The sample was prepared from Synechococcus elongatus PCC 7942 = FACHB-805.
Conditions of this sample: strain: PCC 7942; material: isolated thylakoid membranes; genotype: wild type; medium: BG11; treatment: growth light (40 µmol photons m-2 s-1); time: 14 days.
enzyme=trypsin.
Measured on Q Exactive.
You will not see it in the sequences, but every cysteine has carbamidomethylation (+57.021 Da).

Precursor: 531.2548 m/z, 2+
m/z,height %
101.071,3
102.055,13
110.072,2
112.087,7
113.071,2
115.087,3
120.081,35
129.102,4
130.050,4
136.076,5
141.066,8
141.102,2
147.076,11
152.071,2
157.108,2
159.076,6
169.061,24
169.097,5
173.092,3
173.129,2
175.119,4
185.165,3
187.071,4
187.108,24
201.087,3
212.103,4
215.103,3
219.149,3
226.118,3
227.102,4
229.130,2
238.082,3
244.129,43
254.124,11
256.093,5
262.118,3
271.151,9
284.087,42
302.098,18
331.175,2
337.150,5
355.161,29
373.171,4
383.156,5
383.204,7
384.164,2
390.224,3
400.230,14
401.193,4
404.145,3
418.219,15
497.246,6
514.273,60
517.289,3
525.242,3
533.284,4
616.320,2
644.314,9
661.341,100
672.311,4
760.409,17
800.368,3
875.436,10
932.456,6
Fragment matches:
147.076	y1
244.129	y2
400.230	y3
514.273	y4
661.341	y5
331.175	y5²⁺
760.409	y6
875.436	y7
932.456	y8
187.071	b2
302.098	b3
130.050	y1-NH3
226.118	y2-H2O
227.102	y2-NH3
383.204	y3-NH3
497.246	y4-NH3
644.314	y5-NH3
169.061	b2-H2O
284.087	b3-H2O
383.156	b4-H2O
800.368	b7-H2O
102.055	a1
159.076	a2
187.108	int DV-CO
215.103	int DV
262.118	int FN
271.151	int NR
418.219	int FNR
517.289	int VFNR
101.071	Imm-Q
112.087	Imm-R-NH3
120.081	Imm-F
Sequence: EGDVFNRPQ
Certainty: 0.99
Next best: nothing close
Modified residues: none; Calculated monoisotopic mass: 1060.4938 Da; Cleavages seen: 8 of 8; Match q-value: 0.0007; Neutral mass: 1060.495 Da; Cleavage: one end was not made by the enzyme